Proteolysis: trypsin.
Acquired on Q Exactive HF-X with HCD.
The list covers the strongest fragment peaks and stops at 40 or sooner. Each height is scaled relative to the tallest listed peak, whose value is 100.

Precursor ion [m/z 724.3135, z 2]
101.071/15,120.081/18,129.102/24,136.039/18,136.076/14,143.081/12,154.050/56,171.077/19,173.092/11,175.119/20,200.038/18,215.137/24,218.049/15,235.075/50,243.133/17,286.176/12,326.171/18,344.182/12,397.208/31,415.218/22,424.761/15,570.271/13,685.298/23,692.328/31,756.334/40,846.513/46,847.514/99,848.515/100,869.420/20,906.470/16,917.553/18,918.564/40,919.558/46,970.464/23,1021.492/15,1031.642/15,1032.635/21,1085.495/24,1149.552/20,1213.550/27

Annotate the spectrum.
y(1) (175.119) | y(4) (570.271) | y(5) (685.298) | y(6) (756.334) | y(7) (869.420) | y(8) (970.464) | y(9) (1085.495) | y(10) (1213.550) | b(2) (235.075) | y(8)-CH4SO (906.470) | y(9)-CH4SO (1021.492) | y(10)-CH4SO (1149.552) | b(2)-CH4SO (171.077) | TLA internal (286.176) | imm Q (101.071) | imm F (120.081)

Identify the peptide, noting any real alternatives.
SM[Oxidation]QDTLADM[Oxidation]FTR
ID confidence: 99%

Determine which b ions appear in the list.
b2.

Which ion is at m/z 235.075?
Peak at m/z 235.075, assigned b(2): the first 2 residues (SM), charge 1+.

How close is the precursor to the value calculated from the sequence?
The computed m/z is 724.3132; the error is therefore +0.4 ppm.